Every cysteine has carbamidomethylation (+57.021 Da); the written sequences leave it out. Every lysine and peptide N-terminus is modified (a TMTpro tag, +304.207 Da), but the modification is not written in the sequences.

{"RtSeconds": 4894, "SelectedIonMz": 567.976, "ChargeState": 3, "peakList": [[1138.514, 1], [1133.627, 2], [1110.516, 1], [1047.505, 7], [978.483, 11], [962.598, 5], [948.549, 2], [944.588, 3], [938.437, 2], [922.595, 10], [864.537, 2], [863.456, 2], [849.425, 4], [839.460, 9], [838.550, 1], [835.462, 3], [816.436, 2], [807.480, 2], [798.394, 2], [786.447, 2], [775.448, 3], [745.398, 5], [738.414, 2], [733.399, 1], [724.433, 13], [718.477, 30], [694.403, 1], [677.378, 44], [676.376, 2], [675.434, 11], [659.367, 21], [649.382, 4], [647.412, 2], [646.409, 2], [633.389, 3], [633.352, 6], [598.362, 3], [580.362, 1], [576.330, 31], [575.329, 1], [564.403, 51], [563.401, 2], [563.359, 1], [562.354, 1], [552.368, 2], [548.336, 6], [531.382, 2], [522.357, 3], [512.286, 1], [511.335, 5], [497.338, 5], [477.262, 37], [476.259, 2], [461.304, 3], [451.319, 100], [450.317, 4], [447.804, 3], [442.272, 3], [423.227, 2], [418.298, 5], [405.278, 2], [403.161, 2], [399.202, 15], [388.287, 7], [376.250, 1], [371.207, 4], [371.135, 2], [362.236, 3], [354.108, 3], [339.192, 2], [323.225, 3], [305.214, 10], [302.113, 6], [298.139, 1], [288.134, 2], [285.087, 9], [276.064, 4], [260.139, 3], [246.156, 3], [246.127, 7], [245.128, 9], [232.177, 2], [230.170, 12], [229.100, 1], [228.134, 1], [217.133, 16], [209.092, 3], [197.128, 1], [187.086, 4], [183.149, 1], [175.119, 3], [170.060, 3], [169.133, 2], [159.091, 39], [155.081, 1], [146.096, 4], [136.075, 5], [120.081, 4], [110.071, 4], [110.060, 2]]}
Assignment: GDVTWDCIK [0.99]
Calculated monoisotopic mass: 1700.9053 Da; Intensity explained: 57%; Cleavages seen: 8 of 8; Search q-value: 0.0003; Residues the ladder does not order: none
Peaks accounted for: {"451.319": "y1", "564.403": "y2", "724.433": "y3", "839.460": "y4", "362.236": "b1", "477.262": "b2", "576.330": "b3", "677.378": "b4", "863.456": "b5", "978.483": "b6", "1138.514": "b7", "659.367": "b4-H2O", "548.336": "a3", "649.382": "a4", "835.462": "a5", "1110.516": "a7", "260.139": "int TW-CO", "276.064": "int DC", "288.134": "int TW", "302.113": "int WD", "403.161": "int TWD", "159.091": "imm(W)", "305.214": "whole tag"}

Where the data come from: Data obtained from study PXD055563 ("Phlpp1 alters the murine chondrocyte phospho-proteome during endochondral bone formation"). Sample organism: Mus musculus. Sample details: material: chondrocytes; extract: total protein (unenriched); fraction: 03. Peptides were produced with trypsin as the protease. Instrument | Orbitrap Fusion Lumos.